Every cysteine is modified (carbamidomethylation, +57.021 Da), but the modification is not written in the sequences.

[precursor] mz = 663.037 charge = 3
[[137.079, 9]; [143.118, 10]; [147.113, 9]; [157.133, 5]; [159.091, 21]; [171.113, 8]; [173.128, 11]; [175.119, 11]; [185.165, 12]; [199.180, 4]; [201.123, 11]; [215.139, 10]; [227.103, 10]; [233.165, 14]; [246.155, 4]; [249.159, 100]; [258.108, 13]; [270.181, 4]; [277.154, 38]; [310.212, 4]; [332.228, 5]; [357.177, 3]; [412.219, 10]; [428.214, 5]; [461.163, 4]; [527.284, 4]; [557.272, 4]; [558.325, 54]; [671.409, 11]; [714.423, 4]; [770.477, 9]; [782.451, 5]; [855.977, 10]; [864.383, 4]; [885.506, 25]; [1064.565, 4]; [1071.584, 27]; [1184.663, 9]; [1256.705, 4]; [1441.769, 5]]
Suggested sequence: YIVGLGEALWDVLPEGKK
Estimated confidence: very high, 99%
Other candidates: -
Mods: none
Calculated monoisotopic mass: 1986.0826 Da
Matched intensity: 75%
Bonds covered: 10 of 17
Observed mass: 1986.089 Da
Marked peaks: a(2) (249.159), y(5) (558.325), b(2) (277.154), y(9) (1071.584), y(8) (885.506), imm(W) (159.091), internal GEA (258.108), y(6) (671.409), y(16)^2+ (855.977), internal GL-CO (143.118), internal PEGK (412.219), internal PE (227.103), y(1) (147.113), y(7) (770.477), y(10) (1184.663), internal GL (171.113), y(3) (332.228), y(13) (1441.769), internal VLP (310.212), internal IVG (270.181), internal GLGE (357.177)

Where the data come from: Digestion: trypsin. Acquired on Q Exactive HF.